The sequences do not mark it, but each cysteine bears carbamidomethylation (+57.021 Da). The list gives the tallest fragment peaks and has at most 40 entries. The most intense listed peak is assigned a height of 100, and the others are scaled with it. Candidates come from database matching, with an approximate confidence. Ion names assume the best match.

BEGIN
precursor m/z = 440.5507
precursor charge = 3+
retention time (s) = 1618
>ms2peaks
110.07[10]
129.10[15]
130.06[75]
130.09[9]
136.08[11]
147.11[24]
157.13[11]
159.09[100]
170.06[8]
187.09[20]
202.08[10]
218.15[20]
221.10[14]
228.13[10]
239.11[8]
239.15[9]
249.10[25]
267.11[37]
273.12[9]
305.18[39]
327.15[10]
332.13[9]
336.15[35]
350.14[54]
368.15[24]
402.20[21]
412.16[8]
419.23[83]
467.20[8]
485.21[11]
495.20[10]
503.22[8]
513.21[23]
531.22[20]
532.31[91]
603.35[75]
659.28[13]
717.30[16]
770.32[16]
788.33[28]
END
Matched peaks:
110.07 → imm H
129.10 → y1-H2O
130.09 → y1-NH3
136.08 → imm Y
147.11 → y1
159.09 → imm W
202.08 → internal NS
218.15 → y2
228.13 → internal LN
239.11 → a2
249.10 → b2-H2O
267.11 → b2
273.12 → internal NSA
305.18 → y3
350.14 → b3-H2O
368.15 → b3
402.20 → y4-NH3
419.23 → y4
503.22 → a4
513.21 → b4-H2O
531.22 → b4
532.31 → y5
603.35 → y6
717.30 → b5
770.32 → b6-H2O
788.33 → b6
Top candidate: EHTYWALNSAK
Chance of being right: 99%
Close rivals: n/a
Modified residues: none
Formula: C60H86N16O18
Calculated mass: 1318.6306 Da
Bonds covered: 9 of 10
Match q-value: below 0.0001
Protein match: SLY1 protein (SMACR_07829, A0A8S8ZNL5)
Protein positions: 177-187
Species: Sordaria macrospora

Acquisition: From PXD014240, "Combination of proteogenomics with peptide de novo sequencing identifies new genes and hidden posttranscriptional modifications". The sample was prepared from Sordaria macrospora. Recorded for this sample: strain: R19027 (wild type); genotype: wild type; genome: PRJNA391581; material: mycelium; time: 7 days; medium: BMM liquid medium; method: trypsin digestion, pH 8. The peptides come from proteins digested with trypsin.